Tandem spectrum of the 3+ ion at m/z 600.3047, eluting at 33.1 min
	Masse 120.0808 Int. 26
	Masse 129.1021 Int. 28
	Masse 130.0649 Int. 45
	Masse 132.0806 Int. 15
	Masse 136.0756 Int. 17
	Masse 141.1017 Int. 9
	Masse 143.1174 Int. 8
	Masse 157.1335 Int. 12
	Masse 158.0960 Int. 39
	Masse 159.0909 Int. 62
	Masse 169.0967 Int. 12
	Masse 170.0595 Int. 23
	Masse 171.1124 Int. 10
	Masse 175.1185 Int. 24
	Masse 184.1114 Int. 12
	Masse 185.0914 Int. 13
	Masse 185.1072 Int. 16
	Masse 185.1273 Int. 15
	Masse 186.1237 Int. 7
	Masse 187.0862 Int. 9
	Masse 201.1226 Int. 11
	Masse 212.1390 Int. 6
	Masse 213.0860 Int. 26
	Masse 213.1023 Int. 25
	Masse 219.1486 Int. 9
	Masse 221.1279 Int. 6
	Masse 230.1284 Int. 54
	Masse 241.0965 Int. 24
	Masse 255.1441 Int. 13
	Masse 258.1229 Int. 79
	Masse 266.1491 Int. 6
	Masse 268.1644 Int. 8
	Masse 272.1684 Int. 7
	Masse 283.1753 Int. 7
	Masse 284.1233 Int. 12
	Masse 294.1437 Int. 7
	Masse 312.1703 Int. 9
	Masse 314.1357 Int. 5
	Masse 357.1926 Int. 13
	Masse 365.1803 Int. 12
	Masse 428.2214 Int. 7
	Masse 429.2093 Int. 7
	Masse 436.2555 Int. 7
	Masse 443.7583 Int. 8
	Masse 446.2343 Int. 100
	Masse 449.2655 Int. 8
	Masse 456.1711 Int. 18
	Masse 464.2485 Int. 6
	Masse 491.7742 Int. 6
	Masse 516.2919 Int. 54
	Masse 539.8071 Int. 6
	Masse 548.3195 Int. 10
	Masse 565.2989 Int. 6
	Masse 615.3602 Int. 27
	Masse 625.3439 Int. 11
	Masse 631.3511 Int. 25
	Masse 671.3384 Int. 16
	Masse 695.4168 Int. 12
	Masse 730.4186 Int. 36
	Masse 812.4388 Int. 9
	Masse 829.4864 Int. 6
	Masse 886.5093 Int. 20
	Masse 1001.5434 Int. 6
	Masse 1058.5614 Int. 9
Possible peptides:
- WAVTPDAGDGVVK(cam)PSSR (0.90)
PTMs: carbamidomethylation on K13; Formula: C78H123N23O26; Calculated monoisotopic mass: 1797.9010 Da; Precursor error: -4.8 ppm; Share of listed intensity explained: 51%; Bond coverage: 12 of 16; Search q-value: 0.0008; Taxon: Homo sapiens; Order not shown by the fragments: W1-A2, P5-D6, P14-S16
Matched peaks:
175.12,y1
446.23,y4
631.35,y5
730.42,y6
829.49,y7
886.51,y8
443.76,y8++
1001.54,y9
1058.56,y10
565.30,y11++
671.34,y13++
258.12,b2
357.19,b3
428.22,y4-H2O
429.21,y4-NH3
230.13,a2
143.12,int. AV-CO
171.11,int. AV
185.09,int. PS
201.12,int. VT
213.09,int. PD
283.18,int. K(cam)P
284.12,int. PDA
314.14,int. TPD
456.17,int. PDAGD
159.09,immonium W

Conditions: The sample material stems from Homo sapiens. Proteolytic enzyme: trypsin. Instrument and fragmentation method: Q Exactive, HCD.